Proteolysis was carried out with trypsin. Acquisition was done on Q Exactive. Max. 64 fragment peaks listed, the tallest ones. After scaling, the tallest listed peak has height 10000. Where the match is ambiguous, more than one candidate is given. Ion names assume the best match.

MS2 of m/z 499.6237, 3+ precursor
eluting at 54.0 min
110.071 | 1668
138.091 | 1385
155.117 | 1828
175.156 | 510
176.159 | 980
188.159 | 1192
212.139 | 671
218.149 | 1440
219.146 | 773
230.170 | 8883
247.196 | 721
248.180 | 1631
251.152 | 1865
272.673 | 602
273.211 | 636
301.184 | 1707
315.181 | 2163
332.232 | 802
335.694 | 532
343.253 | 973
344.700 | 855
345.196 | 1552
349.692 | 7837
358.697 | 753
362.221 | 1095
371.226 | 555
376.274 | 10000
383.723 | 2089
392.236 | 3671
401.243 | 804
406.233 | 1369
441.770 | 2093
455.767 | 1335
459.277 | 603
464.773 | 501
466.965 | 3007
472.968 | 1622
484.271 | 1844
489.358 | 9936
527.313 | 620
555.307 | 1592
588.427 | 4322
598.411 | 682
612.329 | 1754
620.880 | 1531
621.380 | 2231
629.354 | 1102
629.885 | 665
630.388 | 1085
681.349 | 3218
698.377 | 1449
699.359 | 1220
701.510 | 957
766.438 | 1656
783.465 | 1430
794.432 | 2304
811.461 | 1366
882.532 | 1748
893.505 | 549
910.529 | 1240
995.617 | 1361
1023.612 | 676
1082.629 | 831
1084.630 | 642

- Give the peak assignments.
    376.27 y1
  489.36 y2
  230.17 whole tag
  349.69 b5-H3PO4²⁺
  588.43 y3
  466.97 precursor-H3PO4³⁺
  315.18 b4²⁺
  251.15 b2²⁺
  484.27 b2-NH3
  612.33 b4-NH3
  555.31 b3-NH3
  345.20 b1
  698.38 b5-H3PO4
  406.23 b6-H3PO4²⁺
  811.46 b6-H3PO4
  455.77 b7-H3PO4²⁺
  910.53 b7-H3PO4
  629.35 b4
  701.51 y4
  1023.61 b8-H3PO4

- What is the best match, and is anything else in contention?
  (tmt)-DRAGS(ph)IVLK(tmt)
Estimated confidence: 0.99
Competing matches: none found

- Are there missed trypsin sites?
  Cleavage did not occur after R2; the total is 1.